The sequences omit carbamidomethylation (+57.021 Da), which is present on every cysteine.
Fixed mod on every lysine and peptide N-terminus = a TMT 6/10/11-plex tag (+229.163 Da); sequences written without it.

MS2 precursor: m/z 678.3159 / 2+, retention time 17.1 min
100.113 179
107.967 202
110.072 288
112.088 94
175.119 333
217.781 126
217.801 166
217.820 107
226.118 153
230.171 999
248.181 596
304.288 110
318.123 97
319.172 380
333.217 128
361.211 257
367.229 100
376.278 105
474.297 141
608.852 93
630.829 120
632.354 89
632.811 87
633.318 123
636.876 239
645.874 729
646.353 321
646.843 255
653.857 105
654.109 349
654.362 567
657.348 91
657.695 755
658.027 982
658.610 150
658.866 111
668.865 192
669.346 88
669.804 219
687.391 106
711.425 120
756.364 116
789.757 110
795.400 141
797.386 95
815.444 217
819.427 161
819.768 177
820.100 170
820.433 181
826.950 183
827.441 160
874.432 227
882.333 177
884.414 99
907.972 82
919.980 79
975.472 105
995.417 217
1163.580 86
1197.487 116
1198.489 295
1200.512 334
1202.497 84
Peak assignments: y1 +R (175.119), y6 (882.333), y7 +I (995.417), b1 +M (361.211), b2 +I (474.297), b4 +YC (797.386), b5 +S (884.414), y2-NH3 (318.123), a1 (333.217), parent-NH3^2+ (669.804), immonium H (110.072), immonium R-NH3 (112.088), tag ion (230.171)
Possible sequences:
1. MIYCSHCR (0.90)
Formula: C53[13C]4H91N16[15N]O15S3; Intensity explained: 22%; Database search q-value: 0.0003

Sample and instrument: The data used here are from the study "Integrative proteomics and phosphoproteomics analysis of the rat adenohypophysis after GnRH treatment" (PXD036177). Taxon: Rattus norvegicus. Sample details: material: adenohypophysis; multiplexed conditions: negative control and GnRH (gonadorelin) treated. Protease: trypsin. The spectra come from Q Exactive HF, and fragmentation was by HCD.